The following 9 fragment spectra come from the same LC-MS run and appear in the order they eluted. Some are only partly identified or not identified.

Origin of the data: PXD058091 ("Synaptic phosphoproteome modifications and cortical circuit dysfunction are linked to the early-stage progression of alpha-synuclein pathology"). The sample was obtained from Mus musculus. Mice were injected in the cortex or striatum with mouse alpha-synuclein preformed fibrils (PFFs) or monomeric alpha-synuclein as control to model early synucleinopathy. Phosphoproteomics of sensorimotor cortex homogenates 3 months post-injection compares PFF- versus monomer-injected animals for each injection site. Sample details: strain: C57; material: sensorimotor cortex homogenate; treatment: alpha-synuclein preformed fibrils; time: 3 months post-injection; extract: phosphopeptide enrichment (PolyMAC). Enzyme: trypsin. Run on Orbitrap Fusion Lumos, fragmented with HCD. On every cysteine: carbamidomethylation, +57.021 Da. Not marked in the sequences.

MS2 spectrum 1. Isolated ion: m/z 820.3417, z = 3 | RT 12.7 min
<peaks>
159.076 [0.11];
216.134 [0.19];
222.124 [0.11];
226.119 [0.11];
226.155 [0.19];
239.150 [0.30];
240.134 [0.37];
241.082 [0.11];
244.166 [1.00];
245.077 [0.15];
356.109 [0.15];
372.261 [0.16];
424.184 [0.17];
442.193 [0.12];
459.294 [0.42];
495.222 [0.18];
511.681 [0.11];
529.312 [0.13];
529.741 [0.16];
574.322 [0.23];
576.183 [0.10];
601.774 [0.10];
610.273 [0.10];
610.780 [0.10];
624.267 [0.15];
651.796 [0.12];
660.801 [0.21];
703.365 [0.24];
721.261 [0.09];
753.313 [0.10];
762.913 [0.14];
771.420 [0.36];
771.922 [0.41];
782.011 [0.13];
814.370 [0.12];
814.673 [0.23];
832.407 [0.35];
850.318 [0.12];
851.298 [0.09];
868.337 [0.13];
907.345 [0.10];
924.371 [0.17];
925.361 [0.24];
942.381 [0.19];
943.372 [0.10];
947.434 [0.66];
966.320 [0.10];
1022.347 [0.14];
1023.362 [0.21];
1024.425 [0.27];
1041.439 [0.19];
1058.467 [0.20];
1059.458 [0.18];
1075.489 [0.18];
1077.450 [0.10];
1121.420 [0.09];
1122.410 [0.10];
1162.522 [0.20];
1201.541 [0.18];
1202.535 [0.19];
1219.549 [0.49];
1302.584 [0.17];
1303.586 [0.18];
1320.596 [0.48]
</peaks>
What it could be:
1. QKS[+79.9663]DAEEDGVTGSQDEEDSKPK, probability 0.99
What each peak is: {"159.076": "int(TG)", "216.134": "int(SK)", "226.155": "y2-H2O", "239.150": "b2-H2O", "240.134": "b2-NH3", "244.166": "y2", "245.077": "int(ED)", "372.261": "y3", "459.294": "y4", "511.681": "b9-H2O^2", "529.741": "y9-NH3^2", "574.322": "y5", "610.273": "y11^2", "651.796": "y12-H2O^2", "660.801": "y12^2", "703.365": "y6", "721.261": "b6-H2O", "814.673": "p-NH3^3", "832.407": "y7", "942.381": "b9-H3PO4", "947.434": "y8", "966.320": "b8-NH3", "1022.347": "b9-H2O", "1058.467": "y9-NH3", "1075.489": "y9", "1121.420": "b10-H2O", "1122.410": "b10-NH3", "1162.522": "y10", "1201.541": "y11-H2O", "1202.535": "y11-H2O isotope", "1219.549": "y11", "1302.584": "y12-H2O", "1303.586": "y12-H2O isotope", "1320.596": "y12"}

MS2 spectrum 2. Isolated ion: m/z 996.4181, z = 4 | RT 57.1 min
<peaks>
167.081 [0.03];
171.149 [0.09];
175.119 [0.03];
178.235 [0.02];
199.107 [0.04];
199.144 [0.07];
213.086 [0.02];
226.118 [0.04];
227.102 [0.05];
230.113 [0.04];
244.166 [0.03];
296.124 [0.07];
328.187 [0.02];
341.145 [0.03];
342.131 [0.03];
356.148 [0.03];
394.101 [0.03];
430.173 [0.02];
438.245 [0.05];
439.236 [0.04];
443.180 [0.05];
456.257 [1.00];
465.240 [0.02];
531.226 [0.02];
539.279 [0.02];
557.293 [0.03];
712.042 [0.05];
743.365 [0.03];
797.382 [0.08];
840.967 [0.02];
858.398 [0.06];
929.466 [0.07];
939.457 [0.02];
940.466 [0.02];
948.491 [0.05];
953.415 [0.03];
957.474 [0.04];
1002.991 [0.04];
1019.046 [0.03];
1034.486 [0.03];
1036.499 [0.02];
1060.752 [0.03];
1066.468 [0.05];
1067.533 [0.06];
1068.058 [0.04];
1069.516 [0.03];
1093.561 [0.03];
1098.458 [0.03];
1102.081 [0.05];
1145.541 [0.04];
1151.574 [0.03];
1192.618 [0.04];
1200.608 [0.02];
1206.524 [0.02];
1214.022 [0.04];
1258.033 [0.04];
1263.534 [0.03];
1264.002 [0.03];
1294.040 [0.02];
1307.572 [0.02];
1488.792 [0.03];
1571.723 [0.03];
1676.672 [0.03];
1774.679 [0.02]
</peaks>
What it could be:
1. VVETQWDVSSAAS[+79.9663]PESPEECARPEEPAS[+79.9663]PEDPPSR, probability 0.35
2. VVETQWDVSSAASPES[+79.9663]PEECARPEEPAS[+79.9663]PEDPPSR, probability 0.30
3. VVETQWDVSS[+79.9663]AASPESPEECARPEEPAS[+79.9663]PEDPPSR, probability 0.10
4. VVETQWDVS[+79.9663]SAASPESPEECARPEEPAS[+79.9663]PEDPPSR, probability 0.10
What each peak is (first sequence): {"171.149": "a2", "175.119": "y1", "199.107": "int(PE-CO)", "199.144": "b2", "213.086": "int(DP)", "227.102": "int(PE)", "230.113": "int(TQ)", "328.187": "b3", "342.131": "int(PED)", "356.148": "int(PEE)", "394.101": "int(S[+79.9663]PE)", "430.173": "int(QWD)", "438.245": "y4-H2O", "439.236": "y4-NH3", "443.180": "int(ESPE)", "456.257": "y4", "539.279": "b5-H2O", "557.293": "b5", "743.365": "b6", "797.382": "y7", "858.398": "b7", "939.457": "b8-H2O", "940.466": "b8-H2O isotope", "953.415": "y17-H3PO4^2", "957.474": "b8", "1034.486": "y10-H3PO4", "1066.468": "y19-H3PO4^2"}

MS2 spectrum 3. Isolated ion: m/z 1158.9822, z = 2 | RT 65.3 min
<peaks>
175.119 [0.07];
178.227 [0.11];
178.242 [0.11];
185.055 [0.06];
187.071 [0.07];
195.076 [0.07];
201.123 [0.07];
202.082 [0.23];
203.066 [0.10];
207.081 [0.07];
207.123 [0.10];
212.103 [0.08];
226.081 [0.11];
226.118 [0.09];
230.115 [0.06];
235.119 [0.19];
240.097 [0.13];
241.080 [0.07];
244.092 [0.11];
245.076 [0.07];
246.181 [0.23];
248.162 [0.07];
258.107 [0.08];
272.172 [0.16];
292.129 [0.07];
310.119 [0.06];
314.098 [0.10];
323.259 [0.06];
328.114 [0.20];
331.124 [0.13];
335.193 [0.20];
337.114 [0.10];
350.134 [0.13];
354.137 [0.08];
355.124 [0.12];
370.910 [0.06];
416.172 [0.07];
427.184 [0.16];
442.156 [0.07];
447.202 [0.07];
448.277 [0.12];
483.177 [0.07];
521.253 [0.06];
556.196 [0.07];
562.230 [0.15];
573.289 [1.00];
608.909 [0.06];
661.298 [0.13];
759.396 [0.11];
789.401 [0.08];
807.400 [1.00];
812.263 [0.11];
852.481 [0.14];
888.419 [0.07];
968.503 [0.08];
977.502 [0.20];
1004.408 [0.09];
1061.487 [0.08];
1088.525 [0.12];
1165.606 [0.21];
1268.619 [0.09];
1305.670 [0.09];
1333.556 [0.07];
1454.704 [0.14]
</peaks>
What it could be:
1. AASADS[+79.9663]TTEGT[+79.9663]PTDGFTVLSTK, probability 0.30
2. AASADSTT[+79.9663]EGT[+79.9663]PTDGFTVLSTK, probability 0.25
3. AASADST[+79.9663]TEGT[+79.9663]PTDGFTVLSTK, probability 0.25
4. something unlisted, probability 0.20
What each peak is (first sequence): {"212.103": "b3-H2O", "230.115": "b3", "248.162": "y2", "335.193": "y3", "416.172": "b5", "448.277": "y4", "852.481": "y8", "1165.606": "y11", "1305.670": "y13-H3PO4"}

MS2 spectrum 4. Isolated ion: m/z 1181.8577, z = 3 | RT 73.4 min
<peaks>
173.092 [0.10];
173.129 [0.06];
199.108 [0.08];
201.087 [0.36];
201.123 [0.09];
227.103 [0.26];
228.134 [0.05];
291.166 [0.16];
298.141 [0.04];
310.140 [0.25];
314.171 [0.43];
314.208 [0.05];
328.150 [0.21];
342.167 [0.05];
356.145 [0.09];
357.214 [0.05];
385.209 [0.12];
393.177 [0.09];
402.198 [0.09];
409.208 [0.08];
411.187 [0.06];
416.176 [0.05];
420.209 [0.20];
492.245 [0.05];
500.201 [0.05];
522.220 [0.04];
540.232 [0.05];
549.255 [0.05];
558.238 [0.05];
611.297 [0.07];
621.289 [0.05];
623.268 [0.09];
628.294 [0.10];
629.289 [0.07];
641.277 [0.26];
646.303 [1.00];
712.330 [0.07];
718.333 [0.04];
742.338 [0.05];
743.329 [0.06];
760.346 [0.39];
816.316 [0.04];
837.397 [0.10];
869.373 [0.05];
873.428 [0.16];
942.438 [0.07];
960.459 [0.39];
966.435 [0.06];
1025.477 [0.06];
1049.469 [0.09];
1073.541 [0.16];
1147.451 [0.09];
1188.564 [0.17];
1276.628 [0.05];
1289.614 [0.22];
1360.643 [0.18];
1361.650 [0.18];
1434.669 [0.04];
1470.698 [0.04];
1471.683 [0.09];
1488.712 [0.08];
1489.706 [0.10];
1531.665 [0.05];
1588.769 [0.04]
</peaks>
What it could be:
1. AELAPETTET[+79.9663]PVET[+79.9663]PETVQATDLSLNPEEGSK, probability 0.80
2. AELAPETTETPVET[+79.9663]PET[+79.9663]VQATDLSLNPEEGSK, probability 0.05
3. something unlisted, probability 0.15
What each peak is (first sequence): {"173.092": "a2", "173.129": "int(TV-CO)", "199.108": "int(PE-CO)", "201.087": "b2", "201.123": "int(TV)", "227.103": "int(PE)", "228.134": "int(VQ)", "291.166": "y3", "298.141": "int(APE)", "310.140": "int(PET-H2O)", "314.171": "b3", "314.208": "int(LSL)", "328.150": "int(PET)", "356.145": "int(PEE)", "357.214": "a4", "385.209": "b4", "402.198": "y4-H2O", "416.176": "int(QATD)", "420.209": "y4", "500.201": "int(PEEGS)", "549.255": "y5", "558.238": "int(PETTE)", "611.297": "b6", "628.294": "y6-H2O", "629.289": "y6-NH3", "646.303": "y6", "742.338": "y7-H2O", "743.329": "y7-NH3", "760.346": "y7", "873.428": "y8", "942.438": "b9", "960.459": "y9", "1025.477": "b10-H3PO4", "1073.541": "y10", "1188.564": "y11", "1289.614": "y12", "1360.643": "y13", "1361.650": "y13 isotope", "1470.698": "y14-H2O", "1471.683": "y14-NH3", "1488.712": "y14", "1489.706": "y14 isotope", "1531.665": "y27^2"}

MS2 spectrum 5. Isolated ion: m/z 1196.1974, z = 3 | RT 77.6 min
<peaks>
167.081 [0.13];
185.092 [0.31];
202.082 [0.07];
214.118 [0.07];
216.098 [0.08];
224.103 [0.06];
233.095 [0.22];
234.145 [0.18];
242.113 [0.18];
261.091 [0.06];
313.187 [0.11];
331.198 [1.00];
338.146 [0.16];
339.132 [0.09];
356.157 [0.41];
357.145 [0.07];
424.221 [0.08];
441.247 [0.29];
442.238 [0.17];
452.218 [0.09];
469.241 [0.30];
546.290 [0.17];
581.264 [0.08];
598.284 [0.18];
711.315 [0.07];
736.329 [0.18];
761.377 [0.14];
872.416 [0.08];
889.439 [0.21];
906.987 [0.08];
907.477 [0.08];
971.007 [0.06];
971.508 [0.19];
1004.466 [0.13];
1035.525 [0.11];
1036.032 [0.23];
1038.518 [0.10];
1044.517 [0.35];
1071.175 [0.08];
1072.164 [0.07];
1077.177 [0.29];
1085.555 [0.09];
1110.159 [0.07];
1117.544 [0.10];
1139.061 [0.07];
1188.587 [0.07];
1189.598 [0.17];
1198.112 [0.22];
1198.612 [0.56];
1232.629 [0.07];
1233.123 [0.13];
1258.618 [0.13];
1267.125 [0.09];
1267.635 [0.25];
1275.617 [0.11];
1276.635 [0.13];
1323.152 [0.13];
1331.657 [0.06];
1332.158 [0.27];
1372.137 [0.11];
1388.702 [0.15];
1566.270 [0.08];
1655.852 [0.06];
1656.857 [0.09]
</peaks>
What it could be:
1. EMPGS[+79.9663]NIESS[+79.9663]PEVEERPAVLSALDQSQSQPSK, probability 0.50
2. EMPGSNIES[+79.9663]S[+79.9663]PEVEERPAVLSALDQSQSQPSK, probability 0.45
What each peak is (first sequence): {"233.095": "a2", "234.145": "y2", "261.091": "b2", "313.187": "y3-H2O", "331.198": "y3", "441.247": "y4-H2O", "546.290": "y5", "711.315": "b7-H3PO4", "761.377": "y7", "872.416": "y8-NH3", "889.439": "y8", "971.007": "y18^2", "1004.466": "y9", "1035.525": "y19^2", "1036.032": "y19^2 isotope", "1117.544": "y10", "1188.587": "y11", "1189.598": "y22-NH3^2", "1198.112": "y22^2", "1198.612": "y22^2 isotope", "1232.629": "y23-H3PO4^2", "1233.123": "y23-H3PO4^2 isotope", "1275.617": "y12", "1388.702": "y13", "1655.852": "y16", "1656.857": "y16 isotope"}

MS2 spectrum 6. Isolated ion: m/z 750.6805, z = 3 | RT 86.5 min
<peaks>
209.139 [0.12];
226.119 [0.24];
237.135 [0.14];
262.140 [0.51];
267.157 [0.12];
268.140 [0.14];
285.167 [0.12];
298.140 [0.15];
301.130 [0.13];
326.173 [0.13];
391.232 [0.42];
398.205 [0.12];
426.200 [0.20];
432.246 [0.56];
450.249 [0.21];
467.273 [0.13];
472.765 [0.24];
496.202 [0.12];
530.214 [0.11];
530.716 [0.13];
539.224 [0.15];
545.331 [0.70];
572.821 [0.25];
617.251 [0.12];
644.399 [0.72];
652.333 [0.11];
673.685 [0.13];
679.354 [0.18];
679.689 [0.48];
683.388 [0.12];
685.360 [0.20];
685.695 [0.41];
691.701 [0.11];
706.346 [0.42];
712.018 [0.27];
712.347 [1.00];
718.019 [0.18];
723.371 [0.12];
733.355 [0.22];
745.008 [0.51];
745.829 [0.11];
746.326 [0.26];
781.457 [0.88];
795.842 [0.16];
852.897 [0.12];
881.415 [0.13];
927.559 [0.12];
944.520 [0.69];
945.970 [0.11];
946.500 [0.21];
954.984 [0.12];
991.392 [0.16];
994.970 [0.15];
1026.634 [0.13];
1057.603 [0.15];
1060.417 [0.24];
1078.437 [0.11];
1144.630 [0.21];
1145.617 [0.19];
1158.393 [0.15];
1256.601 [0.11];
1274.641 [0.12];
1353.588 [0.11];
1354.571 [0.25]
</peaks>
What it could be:
1. QRS[+79.9663]LS[+79.9663]TSGESLYHVLGLDK, probability 0.25
2. QRS[+79.9663]LSTS[+79.9663]GESLYHVLGLDK, probability 0.20
3. QRSLS[+79.9663]TS[+79.9663]GESLYHVLGLDK, probability 0.15
4. QRS[+79.9663]LST[+79.9663]SGESLYHVLGLDK, probability 0.15
5. something unlisted, probability 0.25
What each peak is (first sequence): {"209.139": "int(HV-CO)", "237.135": "int(HV)", "262.140": "y2", "267.157": "b2-H2O", "268.140": "b2-NH3", "285.167": "b2", "301.130": "int(YH)", "391.232": "y7^2", "432.246": "y4", "467.273": "b4-H3PO4", "472.765": "y8^2", "545.331": "y5", "572.821": "y10^2", "644.399": "y6", "718.019": "p-H3PO4^3", "745.008": "p-NH3^3", "781.457": "y7", "944.520": "y8", "1057.603": "y9", "1144.630": "y10"}

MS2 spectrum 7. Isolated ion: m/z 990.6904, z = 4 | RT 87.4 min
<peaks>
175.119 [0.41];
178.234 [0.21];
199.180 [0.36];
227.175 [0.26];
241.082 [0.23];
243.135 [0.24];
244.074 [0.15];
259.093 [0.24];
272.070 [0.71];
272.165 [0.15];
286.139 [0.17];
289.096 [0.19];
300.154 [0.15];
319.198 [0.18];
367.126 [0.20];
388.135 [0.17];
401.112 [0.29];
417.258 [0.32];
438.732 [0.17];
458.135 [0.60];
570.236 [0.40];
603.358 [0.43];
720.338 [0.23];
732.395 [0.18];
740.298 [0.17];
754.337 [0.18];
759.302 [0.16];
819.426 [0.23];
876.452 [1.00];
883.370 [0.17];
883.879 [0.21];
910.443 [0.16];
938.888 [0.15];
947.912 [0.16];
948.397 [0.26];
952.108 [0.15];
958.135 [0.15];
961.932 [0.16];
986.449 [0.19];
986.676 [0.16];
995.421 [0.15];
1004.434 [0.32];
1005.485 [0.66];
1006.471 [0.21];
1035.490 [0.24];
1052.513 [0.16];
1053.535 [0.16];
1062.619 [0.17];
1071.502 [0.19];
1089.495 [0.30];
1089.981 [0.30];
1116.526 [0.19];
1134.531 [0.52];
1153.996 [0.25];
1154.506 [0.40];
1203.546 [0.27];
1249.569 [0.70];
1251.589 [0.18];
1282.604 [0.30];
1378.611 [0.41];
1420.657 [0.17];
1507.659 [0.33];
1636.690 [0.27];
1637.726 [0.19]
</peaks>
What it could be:
1. QCEGITS[+79.9663]PEGSKSIVEGIIEEEEEDEEGSESVNKR, probability 0.35
2. QCEGITSPEGS[+79.9663]KSIVEGIIEEEEEDEEGSESVNKR, probability 0.35
3. QCEGITSPEGSKS[+79.9663]IVEGIIEEEEEDEEGSESVNKR, probability 0.25
What each peak is (first sequence): {"175.119": "y1", "199.180": "int(II-CO)", "227.175": "int(II)", "241.082": "int(EE-H2O)", "243.135": "int(IE)", "259.093": "int(EE)", "272.070": "b2-NH3", "286.139": "int(VEG)", "289.096": "b2", "300.154": "int(EGI)", "388.135": "int(EEE)", "401.112": "b3-NH3", "417.258": "y3", "438.732": "y8^2", "458.135": "b4-NH3", "570.236": "b5-H2O", "603.358": "y5", "732.395": "y6", "754.337": "y13^2", "819.426": "y7", "876.452": "y8", "883.370": "y15^2", "883.879": "y15^2 isotope", "938.888": "y16-H2O^2", "986.449": "p-NH3^4", "995.421": "y17-H2O^2", "1004.434": "y17^2", "1005.485": "y9", "1035.490": "y28^3", "1089.495": "y19^2", "1116.526": "y10-H2O", "1134.531": "y10", "1153.996": "y20^2", "1154.506": "y20^2 isotope", "1203.546": "y21^2", "1249.569": "y11", "1251.589": "y22-NH3^2", "1378.611": "y12", "1507.659": "y13", "1636.690": "y14", "1637.726": "y30-H3PO4^2"}

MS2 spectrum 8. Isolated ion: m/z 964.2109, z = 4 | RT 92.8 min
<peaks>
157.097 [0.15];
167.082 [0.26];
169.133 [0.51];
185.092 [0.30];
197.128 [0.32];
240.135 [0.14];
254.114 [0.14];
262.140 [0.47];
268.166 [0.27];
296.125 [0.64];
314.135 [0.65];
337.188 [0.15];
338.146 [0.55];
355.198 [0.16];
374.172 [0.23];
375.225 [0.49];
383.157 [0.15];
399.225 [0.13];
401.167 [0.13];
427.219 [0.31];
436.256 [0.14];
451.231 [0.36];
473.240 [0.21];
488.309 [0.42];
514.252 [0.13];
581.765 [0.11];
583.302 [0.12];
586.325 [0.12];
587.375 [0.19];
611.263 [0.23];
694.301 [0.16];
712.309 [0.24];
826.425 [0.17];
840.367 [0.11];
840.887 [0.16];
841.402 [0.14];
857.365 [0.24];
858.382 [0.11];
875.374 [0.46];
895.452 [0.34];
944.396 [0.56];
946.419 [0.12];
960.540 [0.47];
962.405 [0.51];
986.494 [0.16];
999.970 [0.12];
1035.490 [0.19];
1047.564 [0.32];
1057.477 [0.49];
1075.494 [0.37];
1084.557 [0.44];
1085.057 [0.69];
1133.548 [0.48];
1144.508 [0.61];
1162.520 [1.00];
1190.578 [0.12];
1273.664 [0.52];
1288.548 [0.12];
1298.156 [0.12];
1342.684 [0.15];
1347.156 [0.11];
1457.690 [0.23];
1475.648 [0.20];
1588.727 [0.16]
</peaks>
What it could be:
1. AEHICTYSLSPSELPVASVEKDS[+79.9663]PESPFEVIIDK, probability 0.80
2. AEHICTYSLSPSELPVAS[+79.9663]VEKDSPESPFEVIIDK, probability 0.15
What each peak is (first sequence): {"157.097": "int(SP-CO)", "167.082": "int(SP-H2O)", "169.133": "int(PV-CO)", "185.092": "int(SP)", "197.128": "int(PV)", "262.140": "y2", "268.166": "int(PVA)", "296.125": "int(PSE-H2O)", "314.135": "int(PSE)", "338.146": "b3", "355.198": "int(PVAS)", "374.172": "int(PFE)", "375.225": "y3", "401.167": "int(SPSE)", "427.219": "int(PSEL)", "451.231": "b4", "473.240": "int(PFEV)", "488.309": "y4", "581.765": "b10^2", "586.325": "int(PFEVI)", "587.375": "y5", "611.263": "b5", "694.301": "b6-H2O", "712.309": "b6", "857.365": "b7-H2O", "875.374": "b7", "944.396": "b8-H2O", "960.540": "y8", "962.405": "b8", "986.494": "y18-H3PO4^2", "999.970": "y17^2", "1035.490": "y18^2", "1047.564": "y9", "1057.477": "b9-H2O", "1075.494": "b9", "1084.557": "y20-H3PO4^2", "1085.057": "y20-H3PO4^2 isotope", "1133.548": "y20^2", "1144.508": "b10-H2O", "1162.520": "b10", "1273.664": "y11", "1342.684": "y12-H3PO4", "1475.648": "b13", "1588.727": "b14"}

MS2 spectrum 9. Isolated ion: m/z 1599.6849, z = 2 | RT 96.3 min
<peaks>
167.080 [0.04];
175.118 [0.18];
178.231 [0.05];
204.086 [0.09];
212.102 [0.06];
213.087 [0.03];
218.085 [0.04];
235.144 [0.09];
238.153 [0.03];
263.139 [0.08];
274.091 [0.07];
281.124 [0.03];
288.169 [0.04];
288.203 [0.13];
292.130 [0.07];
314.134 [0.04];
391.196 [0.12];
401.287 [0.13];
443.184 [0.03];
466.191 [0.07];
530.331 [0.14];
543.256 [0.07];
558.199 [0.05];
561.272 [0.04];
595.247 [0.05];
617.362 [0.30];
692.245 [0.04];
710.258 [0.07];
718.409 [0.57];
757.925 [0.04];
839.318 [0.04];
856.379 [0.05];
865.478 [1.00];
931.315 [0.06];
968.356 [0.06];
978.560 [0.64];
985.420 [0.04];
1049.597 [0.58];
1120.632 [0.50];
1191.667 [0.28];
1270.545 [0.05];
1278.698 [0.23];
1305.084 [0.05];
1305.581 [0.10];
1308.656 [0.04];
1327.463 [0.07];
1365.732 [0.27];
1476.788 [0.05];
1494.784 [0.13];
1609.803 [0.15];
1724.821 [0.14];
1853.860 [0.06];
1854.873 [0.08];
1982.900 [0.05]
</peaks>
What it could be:
1. VYQTS[+79.9663]PTDEDEEDDESSAAALFTSELLR, probability 0.80
2. VYQT[+79.9663]SPTDEDEEDDESSAAALFTSELLR, probability 0.15
What each peak is (first sequence): {"175.118": "y1", "235.144": "a2", "263.139": "b2", "288.203": "y2", "292.130": "int(YQ)", "314.134": "int(PTD)", "391.196": "b3", "401.287": "y3", "530.331": "y4", "558.199": "int(PTDED)", "561.272": "b5-H3PO4", "617.362": "y5", "718.409": "y6", "839.318": "b7-H2O", "865.478": "y7", "978.560": "y8", "1049.597": "y9", "1120.632": "y10", "1191.667": "y11", "1270.545": "y23^2", "1278.698": "y12", "1305.084": "y24-H3PO4^2", "1305.581": "y24-H3PO4^2 isotope", "1327.463": "b11-H2O", "1365.732": "y13", "1476.788": "y14-H2O", "1494.784": "y14", "1609.803": "y15", "1724.821": "y16", "1853.860": "y17", "1854.873": "y17 isotope", "1982.900": "y18"}